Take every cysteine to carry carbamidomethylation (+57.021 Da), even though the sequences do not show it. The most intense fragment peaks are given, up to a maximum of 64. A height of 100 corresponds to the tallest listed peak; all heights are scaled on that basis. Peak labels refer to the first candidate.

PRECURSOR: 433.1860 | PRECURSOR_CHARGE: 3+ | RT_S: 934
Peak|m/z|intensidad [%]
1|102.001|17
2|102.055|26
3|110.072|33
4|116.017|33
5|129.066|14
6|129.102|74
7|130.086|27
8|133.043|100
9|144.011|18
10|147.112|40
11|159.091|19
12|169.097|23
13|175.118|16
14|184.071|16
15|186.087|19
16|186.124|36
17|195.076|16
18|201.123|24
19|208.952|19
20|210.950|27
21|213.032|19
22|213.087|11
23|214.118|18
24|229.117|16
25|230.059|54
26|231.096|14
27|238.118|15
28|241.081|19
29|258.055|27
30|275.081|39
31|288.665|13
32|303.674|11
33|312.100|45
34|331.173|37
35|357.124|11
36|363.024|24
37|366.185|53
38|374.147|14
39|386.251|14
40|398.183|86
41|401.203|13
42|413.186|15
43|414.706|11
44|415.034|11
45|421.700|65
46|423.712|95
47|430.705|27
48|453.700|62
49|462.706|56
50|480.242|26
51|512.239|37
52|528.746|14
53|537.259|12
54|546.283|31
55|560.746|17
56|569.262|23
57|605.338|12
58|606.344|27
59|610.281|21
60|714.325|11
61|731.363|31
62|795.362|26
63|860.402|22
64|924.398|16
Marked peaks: 102.055 -> imm. E, 129.102 -> y1-H2O+, 130.086 -> y1-NH3+, 133.043 -> a1+, 147.112 -> y1+, 258.055 -> b2-NH3+, 275.081 -> b2+, 357.124 -> b3-NH3+, 366.185 -> y6-CH4SO++, 374.147 -> b3+, 386.251 -> y3-CH4SO+, 398.183 -> y6++, 430.705 -> y7-CH4SO++, 453.700 -> y7-H2O++, 462.706 -> y7++, 480.242 -> y8-CH4SO++, 512.239 -> y8++, 537.259 -> y9-CH4SO++, 546.283 -> y4-CH4SO+, 560.746 -> y9-NH3++, 569.262 -> y9++, 610.281 -> y4+, 731.363 -> y6-CH4SO+, 795.362 -> y6+, 860.402 -> y7-CH4SO+, 924.398 -> y7+
Shortlist: {"CNVEGQCM(ox)RK": 0.99}
Mods: oxidation on M8
Matched intensity: 50%
Bonds covered: 6 of 9
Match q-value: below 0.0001
Protein match: Cadherin-16 (Cdh16, O88338)
Position in protein: 766-775
Organism: Mus musculus

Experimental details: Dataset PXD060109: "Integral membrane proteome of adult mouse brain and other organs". The sample was sourced from Mus musculus. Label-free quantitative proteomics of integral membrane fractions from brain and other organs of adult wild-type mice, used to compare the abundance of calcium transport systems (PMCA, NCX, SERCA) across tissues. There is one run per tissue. Experimental condition: genotype: wild type; material: kidney; extract: integral membrane fraction (carbonate-extracted); time: adult. Digest: trypsin.